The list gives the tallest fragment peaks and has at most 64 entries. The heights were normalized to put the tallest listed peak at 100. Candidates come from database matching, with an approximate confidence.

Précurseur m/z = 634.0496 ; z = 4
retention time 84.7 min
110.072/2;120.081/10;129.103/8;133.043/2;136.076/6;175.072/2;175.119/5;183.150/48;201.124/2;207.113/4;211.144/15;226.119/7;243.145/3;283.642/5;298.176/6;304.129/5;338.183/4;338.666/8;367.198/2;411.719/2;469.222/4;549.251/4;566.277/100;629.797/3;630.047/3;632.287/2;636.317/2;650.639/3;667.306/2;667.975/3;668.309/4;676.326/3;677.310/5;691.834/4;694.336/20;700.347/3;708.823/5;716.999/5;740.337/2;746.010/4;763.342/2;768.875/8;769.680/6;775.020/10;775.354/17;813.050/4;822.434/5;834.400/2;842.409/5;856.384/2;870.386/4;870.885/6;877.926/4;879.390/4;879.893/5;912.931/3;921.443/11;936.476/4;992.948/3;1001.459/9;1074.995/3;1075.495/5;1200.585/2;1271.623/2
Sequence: PLSSFC[Carbamidomethyl]SAFHQATYNKQPMYR - 99%
Modifications: carbamidomethylation on C6 | Monoisotopic mass: 2532.1678 Da | Mass error: +0.6 ppm | Intensity explained: 85% | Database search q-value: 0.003 | Protein: DNA (cytosine-5)-methyltransferase 3A (DNMT3A, Q9Y6K1) | Species: Homo sapiens | Measured neutral mass: 2532.169 Da | Cleavage: one end was not made by the enzyme
Interpreted peaks: imm H = 110.072, imm F = 120.081, imm C(cam) = 133.043, imm Y = 136.076, internal SS = 175.072, y1 = 175.119, a2 = 183.150, internal LS = 201.124, b2 = 211.144, internal QP = 226.119, internal NK = 243.145, y4^2 = 283.642, b3 = 298.176, y2 = 338.183, b4-18 = 367.198, y6^2 = 411.719, y3 = 469.222, y4-17 = 549.251, y4 = 566.277, prec-17^4 = 629.797, prec-17^4 13C = 630.047, y10^2 = 636.317, b12^2 = 667.306, y16^3 = 667.975, y16^3 13C = 668.309, y5-17 = 677.310, y11-17^2 = 691.834, y5 = 694.336, y11^2 = 700.347, b13-18^2 = 708.823, y17^3 = 716.999, y18^3 = 746.010, y12^2 = 768.875, y19^3 = 775.020, y19^3 13C = 775.354, y6 = 822.434, y13^2 = 842.409, b15^2 = 856.384, y14^2 = 877.926, y15-17^2 = 912.931, y15^2 = 921.443, y7 = 936.476, y16-17^2 = 992.948, y16^2 = 1001.459, y17^2 = 1074.995, y17^2 13C = 1075.495, y9 = 1200.585, y10 = 1271.623

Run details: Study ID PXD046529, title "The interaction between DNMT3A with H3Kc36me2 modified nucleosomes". The sample analysed here came from Homo sapiens. The proteins had been digested by trypsin. Source instrument: Orbitrap Fusion Lumos.